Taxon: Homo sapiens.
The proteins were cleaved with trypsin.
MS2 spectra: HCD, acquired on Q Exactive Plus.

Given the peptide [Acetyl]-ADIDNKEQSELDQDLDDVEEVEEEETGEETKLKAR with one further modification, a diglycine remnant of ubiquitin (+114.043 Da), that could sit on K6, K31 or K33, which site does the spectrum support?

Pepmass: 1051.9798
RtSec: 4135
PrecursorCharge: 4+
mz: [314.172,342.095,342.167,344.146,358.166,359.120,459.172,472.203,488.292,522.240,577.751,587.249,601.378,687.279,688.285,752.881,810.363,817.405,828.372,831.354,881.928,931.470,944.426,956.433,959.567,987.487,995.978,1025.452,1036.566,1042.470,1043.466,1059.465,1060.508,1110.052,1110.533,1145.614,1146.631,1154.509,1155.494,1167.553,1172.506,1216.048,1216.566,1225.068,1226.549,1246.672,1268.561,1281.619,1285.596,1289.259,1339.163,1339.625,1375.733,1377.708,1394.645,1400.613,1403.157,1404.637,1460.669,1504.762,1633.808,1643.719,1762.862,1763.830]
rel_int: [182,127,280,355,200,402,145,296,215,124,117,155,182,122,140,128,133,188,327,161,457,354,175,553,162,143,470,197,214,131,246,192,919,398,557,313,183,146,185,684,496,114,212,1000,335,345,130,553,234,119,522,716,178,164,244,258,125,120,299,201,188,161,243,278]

The site that agrees with y3 at 488.292 and y4 at 601.378 is K33 and not K31. Placement on K33 fits y17++ at 1060.508, y19++ at 1167.553 and y20++ at 1225.068; placement on K6 does not. K33 carries the modification: [Acetyl]-ADIDNKEQSELDQDLDDVEEVEEEETGEETKLK[GG]AR.

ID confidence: confident, 98%
Fragment matches: {"314.172": "a3", "342.167": "b3", "344.146": "internal DID", "359.120": "internal DQD", "459.172": "internal DLDD", "472.203": "internal LDQD", "488.292": "y3", "522.240": "b9++", "577.751": "b10-H2O++", "601.378": "y4", "752.881": "y12++", "810.363": "b7-H2O", "817.405": "y13++", "828.372": "b7", "881.928": "y14++", "931.470": "y15++", "956.433": "b8", "959.567": "y7", "987.487": "y16-NH3++", "995.978": "y16++", "1025.452": "b9-H2O", "1043.466": "b9", "1060.508": "y17++", "1110.052": "y18++", "1145.614": "y9", "1154.509": "b10-H2O", "1155.494": "b10-NH3", "1167.553": "y19++", "1172.506": "b10", "1216.048": "y20-H2O++", "1216.566": "y20-NH3++", "1225.068": "y20++", "1246.672": "y10", "1268.561": "b11-NH3", "1281.619": "y21++", "1285.596": "b11", "1375.733": "y11", "1394.645": "y23-NH3++", "1400.613": "b12", "1403.157": "y23++", "1460.669": "y24++", "1504.762": "y12", "1633.808": "y13", "1643.719": "b14", "1762.862": "y14"}